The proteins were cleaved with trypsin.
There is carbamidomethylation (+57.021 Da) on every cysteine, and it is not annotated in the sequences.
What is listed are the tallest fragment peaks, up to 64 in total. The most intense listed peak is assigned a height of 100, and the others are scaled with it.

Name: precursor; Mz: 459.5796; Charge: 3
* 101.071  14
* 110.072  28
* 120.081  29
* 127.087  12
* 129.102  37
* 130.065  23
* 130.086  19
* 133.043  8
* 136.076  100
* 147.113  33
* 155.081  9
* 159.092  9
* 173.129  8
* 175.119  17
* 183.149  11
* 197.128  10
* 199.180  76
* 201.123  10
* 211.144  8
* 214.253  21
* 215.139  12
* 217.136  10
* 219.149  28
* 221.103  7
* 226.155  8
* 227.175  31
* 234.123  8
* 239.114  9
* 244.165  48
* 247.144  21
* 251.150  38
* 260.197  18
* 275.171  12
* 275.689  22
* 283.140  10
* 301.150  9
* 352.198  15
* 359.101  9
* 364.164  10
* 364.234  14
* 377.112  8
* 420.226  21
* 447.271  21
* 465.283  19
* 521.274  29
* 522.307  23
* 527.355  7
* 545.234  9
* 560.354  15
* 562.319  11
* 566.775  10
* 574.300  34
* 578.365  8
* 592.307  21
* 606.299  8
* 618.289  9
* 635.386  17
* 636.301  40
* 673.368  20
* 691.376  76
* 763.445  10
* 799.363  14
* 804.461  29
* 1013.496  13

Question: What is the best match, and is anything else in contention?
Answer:
  ILHTLYDTCLK, 0.99

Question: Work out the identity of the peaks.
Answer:
147.11 y1 +K
260.20 y2 +L
420.23 y3 +C
521.27 y4 +T
636.30 y5 +D
799.36 y6 +Y
1013.50 y8 +TL
227.18 b2 +IL
364.23 b3 +H
465.28 b4 +T
578.37 b5 +L
129.10 y1-18
130.09 y1-17
618.29 y5-18
566.78 y9-18^2
447.27 b4-18
560.35 b5-18
199.18 a2
197.13 TL-18 internal
215.14 TL internal
221.10 HT-18 internal
239.11 HT internal
251.15 LH internal
352.20 LHT internal
359.10 DTC-18 internal
377.11 DTC internal
110.07 Imm-H
133.04 Imm-C(cam)
136.08 Imm-Y

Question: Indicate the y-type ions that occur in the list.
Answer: y1, y2, y3, y4, y5, y6 and y8.

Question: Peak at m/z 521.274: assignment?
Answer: The m/z 521.274 peak is y4, meaning the last 4 residues (TCLK), charge 1+.

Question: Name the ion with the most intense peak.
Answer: It is Imm-Y at m/z 136.076: the immonium ion of tyrosine.

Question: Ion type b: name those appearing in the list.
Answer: b2, b3, b4 and b5.